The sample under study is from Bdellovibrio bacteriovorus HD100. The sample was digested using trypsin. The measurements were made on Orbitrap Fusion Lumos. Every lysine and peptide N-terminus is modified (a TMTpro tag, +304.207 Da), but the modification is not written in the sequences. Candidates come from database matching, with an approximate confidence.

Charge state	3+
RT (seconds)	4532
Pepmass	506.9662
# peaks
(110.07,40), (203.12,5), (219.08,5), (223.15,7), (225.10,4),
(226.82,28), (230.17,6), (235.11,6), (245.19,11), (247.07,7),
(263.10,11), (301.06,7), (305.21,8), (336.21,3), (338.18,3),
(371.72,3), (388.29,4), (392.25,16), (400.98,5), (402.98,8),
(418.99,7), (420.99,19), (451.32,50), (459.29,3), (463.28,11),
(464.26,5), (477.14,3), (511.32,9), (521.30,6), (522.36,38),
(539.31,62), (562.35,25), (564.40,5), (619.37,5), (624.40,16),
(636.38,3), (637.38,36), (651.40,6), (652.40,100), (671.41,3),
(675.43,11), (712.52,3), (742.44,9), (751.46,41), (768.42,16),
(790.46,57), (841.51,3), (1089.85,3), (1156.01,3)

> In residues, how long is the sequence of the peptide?
It contains 8 residues.

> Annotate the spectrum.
[(219.08, "int(MD-CO)"), (247.07, "int(MD)"), (305.21, "intact tag"), (392.25, "b(1)"), (451.32, "y(1)"), (511.32, "a(2)"), (521.30, "b(2)-H2O"), (522.36, "y(2)"), (539.31, "b(2)"), (619.37, "y(3)-H2O"), (624.40, "a(3)"), (637.38, "y(3)"), (652.40, "b(3)"), (751.46, "b(4)"), (768.42, "y(4)")]

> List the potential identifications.
SFLVMDAK
Conf.: 99%